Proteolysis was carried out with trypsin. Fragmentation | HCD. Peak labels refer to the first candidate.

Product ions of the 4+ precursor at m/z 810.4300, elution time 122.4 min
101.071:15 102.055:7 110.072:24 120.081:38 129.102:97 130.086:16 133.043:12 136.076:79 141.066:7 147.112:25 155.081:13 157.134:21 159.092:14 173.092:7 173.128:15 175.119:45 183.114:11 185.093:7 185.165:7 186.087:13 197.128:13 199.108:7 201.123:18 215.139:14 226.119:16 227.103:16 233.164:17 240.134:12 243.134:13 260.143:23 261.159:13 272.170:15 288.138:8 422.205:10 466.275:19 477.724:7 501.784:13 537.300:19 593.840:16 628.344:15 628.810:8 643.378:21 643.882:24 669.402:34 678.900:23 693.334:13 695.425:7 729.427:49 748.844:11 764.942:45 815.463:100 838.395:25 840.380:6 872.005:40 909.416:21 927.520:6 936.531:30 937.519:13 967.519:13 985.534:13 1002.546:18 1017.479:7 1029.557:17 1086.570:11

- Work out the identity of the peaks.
  - y15^2+, 815.463
- y13^2+, 729.427
- y1, 175.119
- y14^2+, 764.942
- y16^2+, 872.005
- y17^2+, 936.531
- H immonium, 110.072
- y11^2+ M+1, 643.882
- y12^2+, 678.900
- a2, 157.134
- y11^2+, 643.378
- y4, 466.275
- y9^2+, 537.300
- y8, 1002.546
- y10^2+, 593.840
- y2, 272.170
- Q immonium, 101.071
- W immonium, 159.092
- internal-IT, 215.139
- internal-EI, 243.134
- y8^2+, 501.784
- y8-NH3, 985.534
- internal-IT-H2O, 197.128
- internal-TA-H2O, 155.081
- internal-GQ, 186.087
- y20^2+, 1086.570
- b14^2+, 748.844
- E immonium, 102.055
- b9^2+, 477.724
- internal-TA, 173.092
- y17-H2O^2+, 927.520

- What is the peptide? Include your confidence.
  {"ALKHM[+15.9949]DGGQIDGQEITATAVLAPWPRPPPR": "good, 90%"}

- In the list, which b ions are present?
  b9 and b14.